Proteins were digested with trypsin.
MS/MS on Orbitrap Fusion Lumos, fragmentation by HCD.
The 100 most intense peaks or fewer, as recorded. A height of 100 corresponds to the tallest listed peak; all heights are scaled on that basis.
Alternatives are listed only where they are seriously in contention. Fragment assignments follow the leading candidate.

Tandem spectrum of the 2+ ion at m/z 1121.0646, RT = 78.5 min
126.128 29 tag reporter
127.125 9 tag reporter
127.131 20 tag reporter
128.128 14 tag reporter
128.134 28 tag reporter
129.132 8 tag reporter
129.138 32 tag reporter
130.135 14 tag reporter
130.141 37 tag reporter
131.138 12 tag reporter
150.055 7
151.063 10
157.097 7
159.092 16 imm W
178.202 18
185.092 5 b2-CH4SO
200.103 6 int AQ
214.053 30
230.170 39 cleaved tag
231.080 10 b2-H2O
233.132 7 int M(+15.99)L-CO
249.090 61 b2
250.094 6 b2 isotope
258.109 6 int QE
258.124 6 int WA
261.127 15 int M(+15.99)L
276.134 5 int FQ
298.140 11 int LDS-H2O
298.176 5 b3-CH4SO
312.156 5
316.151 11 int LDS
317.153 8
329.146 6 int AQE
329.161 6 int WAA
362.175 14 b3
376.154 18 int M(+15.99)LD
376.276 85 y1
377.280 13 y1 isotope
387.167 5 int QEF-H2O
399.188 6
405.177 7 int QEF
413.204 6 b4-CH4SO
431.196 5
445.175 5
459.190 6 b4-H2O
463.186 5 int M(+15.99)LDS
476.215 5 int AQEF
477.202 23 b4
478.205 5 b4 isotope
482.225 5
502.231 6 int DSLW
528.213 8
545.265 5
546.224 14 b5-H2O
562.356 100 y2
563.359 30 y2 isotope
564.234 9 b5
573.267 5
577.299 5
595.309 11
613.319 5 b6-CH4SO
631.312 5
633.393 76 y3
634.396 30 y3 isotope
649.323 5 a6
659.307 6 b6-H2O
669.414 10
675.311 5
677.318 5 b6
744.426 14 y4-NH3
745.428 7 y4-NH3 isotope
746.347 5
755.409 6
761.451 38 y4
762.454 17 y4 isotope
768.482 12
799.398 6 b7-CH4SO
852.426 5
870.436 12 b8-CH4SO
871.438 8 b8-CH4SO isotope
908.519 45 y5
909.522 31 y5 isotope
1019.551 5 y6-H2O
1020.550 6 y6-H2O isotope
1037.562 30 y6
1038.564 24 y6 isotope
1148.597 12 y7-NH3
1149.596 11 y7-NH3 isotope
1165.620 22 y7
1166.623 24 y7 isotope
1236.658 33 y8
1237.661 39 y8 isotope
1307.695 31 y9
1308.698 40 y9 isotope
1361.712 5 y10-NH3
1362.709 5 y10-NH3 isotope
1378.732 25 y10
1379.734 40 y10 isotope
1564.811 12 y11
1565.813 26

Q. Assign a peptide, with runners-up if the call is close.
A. TM(+15.99)LDSLWAAAQEFQAWK(+229.16) (99%)

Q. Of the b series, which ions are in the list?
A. b2, b3, b4, b5 and b6.

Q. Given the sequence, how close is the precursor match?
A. The error is +0.3 ppm relative to the theoretical m/z of 1121.0642.

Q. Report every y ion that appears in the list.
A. y1, y2, y3, y4, y5, y6, y7, y8, y9, y10 and y11.